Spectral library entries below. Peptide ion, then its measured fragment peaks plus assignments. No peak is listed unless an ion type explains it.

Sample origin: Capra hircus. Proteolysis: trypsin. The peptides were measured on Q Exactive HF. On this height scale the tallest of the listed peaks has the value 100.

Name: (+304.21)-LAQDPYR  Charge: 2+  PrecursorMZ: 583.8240
101.071(3)(immonium Q) 112.087(3)(immonium R-NH3) 136.076(4)(immonium Y) 158.093(6)(y1-NH3) 175.119(42)(y1) 233.129(13)(PY-CO internal) 244.094(2)(QD internal) 261.123(6)(PY internal) 321.155(10)(y2-NH3) 338.183(3)(y2)
390.298(5)(a1) 417.225(5)(y3-H2O) 418.210(17)(y3-NH3) 418.293(19)(b1) 435.235(100)(y3) 489.328(8)(b2) 533.235(3)(y4-NH3) 617.389(4)(b3) 678.324(3)(y5) 732.417(14)(b4)
749.364(7)(y6)
Confidence in the match: 0.98